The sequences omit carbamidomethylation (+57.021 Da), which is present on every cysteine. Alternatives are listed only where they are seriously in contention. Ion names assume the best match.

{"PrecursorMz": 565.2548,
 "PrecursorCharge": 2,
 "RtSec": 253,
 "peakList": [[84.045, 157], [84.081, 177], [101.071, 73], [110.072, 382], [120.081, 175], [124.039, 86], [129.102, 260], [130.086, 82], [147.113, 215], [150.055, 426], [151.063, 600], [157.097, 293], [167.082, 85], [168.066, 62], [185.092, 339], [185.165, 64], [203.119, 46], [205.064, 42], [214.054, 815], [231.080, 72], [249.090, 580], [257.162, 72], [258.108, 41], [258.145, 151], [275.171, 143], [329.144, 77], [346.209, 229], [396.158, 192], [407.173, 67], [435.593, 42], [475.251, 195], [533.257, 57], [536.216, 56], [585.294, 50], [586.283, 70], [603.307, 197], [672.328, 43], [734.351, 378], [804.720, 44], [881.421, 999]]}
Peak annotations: 84.045 imm. E-18; 84.081 imm. K-17; 101.071 imm. Q; 120.081 imm. F; 129.102 y1-18; 130.086 y1-17; 147.113 y1; 185.092 b2-64; 231.080 b2-18; 249.090 b2; 257.162 y2-18; 258.108 QE internal; 258.145 y2-17; 275.171 y2; 329.144 QEA internal; 346.209 y3; 396.158 b3; 407.173 FMQ internal; 475.251 y4; 533.257 parent-64^2; 536.216 FMQE internal; 585.294 y5-18; 586.283 y5-17; 603.307 y5; 734.351 y6; 881.421 y7
Call: TM[Oxidation]FMQEAQK
Est. probability: 99%
Elemental formula: C47H76N12O16S2 | Error: +0.6 ppm | Bonds covered: 7 of 8 | Measured neutral mass: 1128.495 Da

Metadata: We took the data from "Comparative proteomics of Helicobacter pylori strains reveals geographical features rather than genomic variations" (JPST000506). Sample conditions: organism: Helicobacter pylori. The proteins had been digested by trypsin.